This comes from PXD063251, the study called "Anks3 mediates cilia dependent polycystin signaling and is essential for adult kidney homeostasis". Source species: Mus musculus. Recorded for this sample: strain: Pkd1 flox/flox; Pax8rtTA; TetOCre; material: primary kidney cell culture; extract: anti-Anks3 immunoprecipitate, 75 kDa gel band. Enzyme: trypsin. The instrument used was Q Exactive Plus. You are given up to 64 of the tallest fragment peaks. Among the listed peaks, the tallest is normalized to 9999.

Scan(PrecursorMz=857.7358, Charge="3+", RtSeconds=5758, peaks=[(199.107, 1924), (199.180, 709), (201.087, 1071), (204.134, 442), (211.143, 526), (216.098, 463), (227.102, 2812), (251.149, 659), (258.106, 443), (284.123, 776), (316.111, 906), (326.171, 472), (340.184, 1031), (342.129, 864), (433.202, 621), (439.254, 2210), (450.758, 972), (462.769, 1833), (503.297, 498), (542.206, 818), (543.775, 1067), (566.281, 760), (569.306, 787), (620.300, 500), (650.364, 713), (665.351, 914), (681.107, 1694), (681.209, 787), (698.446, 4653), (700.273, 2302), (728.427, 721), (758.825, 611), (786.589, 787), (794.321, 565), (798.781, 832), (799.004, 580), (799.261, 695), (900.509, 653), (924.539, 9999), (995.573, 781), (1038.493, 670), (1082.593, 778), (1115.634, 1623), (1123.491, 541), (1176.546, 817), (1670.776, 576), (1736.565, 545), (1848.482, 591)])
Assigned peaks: 698.446 y6 | 924.539 y8 +PE | 462.769 y8++ | 995.573 y9 +A | 1082.593 y10 +S | 201.087 b2 +AE | 316.111 b3 +D | 542.206 b5 +PE | 700.273 b7 +GT | 199.107 int. PE-CO | 211.143 int. PL | 216.098 int. TGG | 227.102 int. PE | 258.106 int. EQ | 284.123 int. PEG | 340.184 int. EPL | 342.129 int. EDP | 439.254 int. PLEV | 566.281 int. PEPLE | 665.351 int. PEPLEV
Peptide call: AEDPEGTTEQETGGSSAPEPLEVIK
Conf.: probable, 90%
Formula: C107H171N27O46
Calculated monoisotopic mass: 2570.1872 Da
Mass error: -0.6 ppm
From protein: Kelch domain-containing protein 4 (Klhdc4, Q921I2)
Stretches of unproven order: A1-E2, P4-E5, G6-T7, T8-S15, P18-E19, P20-K25